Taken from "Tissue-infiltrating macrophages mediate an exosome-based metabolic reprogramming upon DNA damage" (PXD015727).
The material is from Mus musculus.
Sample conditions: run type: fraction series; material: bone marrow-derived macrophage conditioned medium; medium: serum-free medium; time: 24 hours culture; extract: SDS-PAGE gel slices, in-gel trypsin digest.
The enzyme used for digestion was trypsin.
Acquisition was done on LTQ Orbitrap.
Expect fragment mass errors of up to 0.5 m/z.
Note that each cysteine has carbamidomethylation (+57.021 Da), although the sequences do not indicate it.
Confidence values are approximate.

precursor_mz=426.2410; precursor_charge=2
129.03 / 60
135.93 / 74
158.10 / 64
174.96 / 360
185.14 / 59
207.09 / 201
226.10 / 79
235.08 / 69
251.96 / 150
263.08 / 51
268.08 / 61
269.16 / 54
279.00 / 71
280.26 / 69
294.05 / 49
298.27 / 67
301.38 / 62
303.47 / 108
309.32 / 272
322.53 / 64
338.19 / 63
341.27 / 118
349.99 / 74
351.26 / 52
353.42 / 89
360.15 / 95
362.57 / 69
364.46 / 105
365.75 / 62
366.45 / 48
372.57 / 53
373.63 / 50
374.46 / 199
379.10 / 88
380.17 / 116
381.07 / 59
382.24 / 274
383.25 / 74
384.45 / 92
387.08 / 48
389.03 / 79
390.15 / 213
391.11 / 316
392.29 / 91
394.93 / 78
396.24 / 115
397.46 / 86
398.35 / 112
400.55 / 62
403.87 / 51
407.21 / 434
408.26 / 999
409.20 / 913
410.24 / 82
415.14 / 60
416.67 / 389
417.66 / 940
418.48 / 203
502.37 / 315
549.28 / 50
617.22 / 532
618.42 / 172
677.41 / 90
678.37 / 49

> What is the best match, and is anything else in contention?
AYDKAKR
Confidence: 98%
Other contenders: none

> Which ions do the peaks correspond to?
417.66 is prec-H2O^2, 617.22 is y5, 174.96 is y1, 391.11 is y6^2, 502.37 is y4, 309.32 is y5^2, 207.09 is a2, 374.46 is y3, 251.96 is y4^2, 303.47 is y2, 677.41 is b6, 235.08 is b2, 158.10 is y1-NH3, 549.28 is b5, 678.37 is b6 13C

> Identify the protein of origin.
Eukaryotic translation initiation factor 5B (Eif5b, Q05D44), residues 601 to 607.

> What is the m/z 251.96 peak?
At m/z 251.96: y4^2, corresponding to the last 4 residues (KAKR), charge 2+.

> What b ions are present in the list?
b2, b5 and b6.

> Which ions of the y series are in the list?
y1, y2, y3, y4, y5 and y6.